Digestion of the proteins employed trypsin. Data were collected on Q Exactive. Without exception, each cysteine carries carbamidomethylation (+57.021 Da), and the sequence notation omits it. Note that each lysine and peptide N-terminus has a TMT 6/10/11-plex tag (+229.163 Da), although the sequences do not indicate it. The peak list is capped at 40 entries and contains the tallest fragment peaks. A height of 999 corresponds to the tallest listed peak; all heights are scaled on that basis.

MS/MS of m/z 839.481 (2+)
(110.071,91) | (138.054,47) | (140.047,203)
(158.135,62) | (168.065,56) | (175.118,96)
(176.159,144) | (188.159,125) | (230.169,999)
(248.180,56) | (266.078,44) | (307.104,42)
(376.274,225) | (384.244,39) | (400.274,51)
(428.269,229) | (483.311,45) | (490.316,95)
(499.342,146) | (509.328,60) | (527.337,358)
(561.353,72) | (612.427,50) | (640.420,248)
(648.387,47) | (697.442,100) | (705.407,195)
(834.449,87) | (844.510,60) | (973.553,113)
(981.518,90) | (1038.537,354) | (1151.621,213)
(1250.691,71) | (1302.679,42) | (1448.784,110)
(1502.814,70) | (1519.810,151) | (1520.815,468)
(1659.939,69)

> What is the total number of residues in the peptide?
Its length is 12 residues.

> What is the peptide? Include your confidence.
PTVIGFEGSANK
Est. probability: 99%

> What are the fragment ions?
{"230.169": "cleaved tag", "376.274": "y1", "400.274": "a2", "428.269": "b2", "490.316": "y2", "499.342": "a3", "509.328": "b3-H2O", "527.337": "b3", "561.353": "y3", "612.427": "a4", "640.420": "b4", "648.387": "y4", "697.442": "b5", "705.407": "y5", "834.449": "y6", "844.510": "b6", "973.553": "b7", "981.518": "y7", "1038.537": "y8", "1151.621": "y9", "1250.691": "y10", "1302.679": "b11"}

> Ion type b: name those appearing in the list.
b2, b3, b4, b5, b6, b7 and b11.

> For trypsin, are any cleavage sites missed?
There are none.

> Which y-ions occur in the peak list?
y1, y2, y3, y4, y5, y6, y7, y8, y9 and y10.

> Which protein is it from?
Probable tRNA N6-adenosine threonylcarbamoyltransferase (osgep, A7SXZ6), residues 2 to 13.